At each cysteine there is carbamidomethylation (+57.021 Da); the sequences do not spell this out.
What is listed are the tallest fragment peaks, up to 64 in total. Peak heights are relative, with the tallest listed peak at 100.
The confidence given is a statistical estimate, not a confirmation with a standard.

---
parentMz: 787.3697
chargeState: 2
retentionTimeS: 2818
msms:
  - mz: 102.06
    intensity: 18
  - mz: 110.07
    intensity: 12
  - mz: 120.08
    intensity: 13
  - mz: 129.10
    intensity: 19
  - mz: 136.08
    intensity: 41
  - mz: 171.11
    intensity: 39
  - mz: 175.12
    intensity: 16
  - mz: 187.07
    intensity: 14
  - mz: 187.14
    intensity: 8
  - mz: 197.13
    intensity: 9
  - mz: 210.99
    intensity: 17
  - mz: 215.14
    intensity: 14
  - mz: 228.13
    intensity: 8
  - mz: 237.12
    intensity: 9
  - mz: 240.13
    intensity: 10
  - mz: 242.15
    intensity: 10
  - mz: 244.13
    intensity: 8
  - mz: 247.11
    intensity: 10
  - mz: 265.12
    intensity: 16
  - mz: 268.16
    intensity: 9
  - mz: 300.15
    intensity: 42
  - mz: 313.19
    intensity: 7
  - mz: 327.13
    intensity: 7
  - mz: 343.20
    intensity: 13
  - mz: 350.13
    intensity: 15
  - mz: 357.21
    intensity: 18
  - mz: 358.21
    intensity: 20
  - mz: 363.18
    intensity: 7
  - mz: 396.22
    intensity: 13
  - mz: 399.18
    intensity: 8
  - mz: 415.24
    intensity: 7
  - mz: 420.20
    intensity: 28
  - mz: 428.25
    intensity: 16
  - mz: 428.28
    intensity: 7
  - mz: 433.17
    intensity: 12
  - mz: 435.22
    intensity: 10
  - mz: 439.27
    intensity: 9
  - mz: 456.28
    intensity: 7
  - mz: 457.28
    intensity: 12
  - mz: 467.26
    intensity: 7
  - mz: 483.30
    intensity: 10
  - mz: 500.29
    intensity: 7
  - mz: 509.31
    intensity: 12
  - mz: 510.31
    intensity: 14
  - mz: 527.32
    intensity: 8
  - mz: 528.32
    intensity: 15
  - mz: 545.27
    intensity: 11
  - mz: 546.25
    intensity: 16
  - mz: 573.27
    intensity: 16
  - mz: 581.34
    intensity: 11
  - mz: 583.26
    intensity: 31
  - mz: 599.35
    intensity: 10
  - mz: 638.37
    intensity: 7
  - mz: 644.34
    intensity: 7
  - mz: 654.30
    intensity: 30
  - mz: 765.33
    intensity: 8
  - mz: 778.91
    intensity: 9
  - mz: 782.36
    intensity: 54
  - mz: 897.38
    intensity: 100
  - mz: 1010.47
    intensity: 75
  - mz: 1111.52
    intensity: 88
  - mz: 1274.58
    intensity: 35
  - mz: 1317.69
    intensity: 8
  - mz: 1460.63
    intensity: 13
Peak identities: 175.12 (y1 +R), 363.18 (y3 +GM), 420.20 (y4 +G), 583.26 (y5 +Y), 654.30 (y6 +A), 782.36 (y7 +Q), 897.38 (y8 +D), 1010.47 (y9 +I), 1111.52 (y10 +T), 1274.58 (y11 +Y), 1460.63 (y13 +GE), 171.11 (b2 +LG), 300.15 (b3 +E), 765.33 (y7-NH3), 546.25 (b5-H2O), 187.07 (GE internal), 187.14 (TI-CO internal), 197.13 (TI-H2O internal), 215.14 (TI internal), 237.12 (YT-CO internal), 247.11 (YT-H2O internal), 265.12 (YT internal), 350.13 (GEY internal), 102.06 (immonium E), 136.08 (immonium Y)
Sequences that fit: {"LGEYTIDQAYGGMR": "99%"}
Modifications: none
Molecular formula: C68H104N18O23S
Theoretical neutral mass: 1572.7242 Da
Mass error: +0.4 ppm
Matched intensity: 63%
Measured neutral mass: 1572.725 Da
Order not shown by the fragments: G12-M13

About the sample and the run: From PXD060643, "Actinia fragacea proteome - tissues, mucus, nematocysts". The biological material was derived from Actinia fragacea. Sample conditions: extract: SDT buffer protein extract, trypsin digest. Digestion was done with trypsin. The experiment used Q Exactive HF as its mass spectrometer.